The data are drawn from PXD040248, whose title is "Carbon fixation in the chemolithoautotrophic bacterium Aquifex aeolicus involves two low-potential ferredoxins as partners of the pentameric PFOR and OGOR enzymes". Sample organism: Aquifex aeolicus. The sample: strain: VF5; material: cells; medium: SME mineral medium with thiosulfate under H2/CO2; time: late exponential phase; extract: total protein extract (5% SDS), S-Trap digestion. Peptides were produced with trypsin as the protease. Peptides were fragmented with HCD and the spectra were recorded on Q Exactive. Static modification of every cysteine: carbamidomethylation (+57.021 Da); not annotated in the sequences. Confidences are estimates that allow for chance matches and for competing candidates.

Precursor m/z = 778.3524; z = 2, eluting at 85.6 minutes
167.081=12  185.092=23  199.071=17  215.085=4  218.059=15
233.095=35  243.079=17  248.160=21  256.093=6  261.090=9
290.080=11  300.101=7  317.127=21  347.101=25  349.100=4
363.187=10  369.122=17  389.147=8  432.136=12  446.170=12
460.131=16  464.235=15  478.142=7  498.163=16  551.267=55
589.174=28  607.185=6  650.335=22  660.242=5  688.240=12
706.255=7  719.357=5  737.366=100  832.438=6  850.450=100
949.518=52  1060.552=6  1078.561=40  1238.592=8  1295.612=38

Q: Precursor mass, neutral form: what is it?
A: Take the m/z, subtract 1.00728, multiply what remains by 2, and you get 1554.690 Da.

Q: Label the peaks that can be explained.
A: 248.160 = y2 +TK | 363.187 = y3 +D | 464.235 = y4 +T | 551.267 = y5 +S | 650.335 = y6 +V | 737.366 = y7 +S | 850.450 = y8 +I | 949.518 = y9 +V | 1078.561 = y10 +E | 1238.592 = y11 +C | 1295.612 = y12 +G | 261.090 = b2 +EM | 478.142 = b4 +GC | 607.185 = b5 +E | 706.255 = b6 +V | 719.357 = y7-H2O | 832.438 = y8-H2O | 1060.552 = y10-H2O | 243.079 = b2-H2O | 300.101 = b3-H2O | 460.131 = b4-H2O | 589.174 = b5-H2O | 688.240 = b6-H2O | 233.095 = a2 | 218.059 = internal GC | 290.080 = internal CE | 347.101 = internal GCE | 349.100 = internal MGC | 389.147 = internal CEV | 446.170 = internal GCEV

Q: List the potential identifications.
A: EMGCEVISVSTDTK (prob. 99%)

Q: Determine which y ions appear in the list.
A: y2, y3, y4, y5, y6, y7, y8, y9, y10, y11 and y12.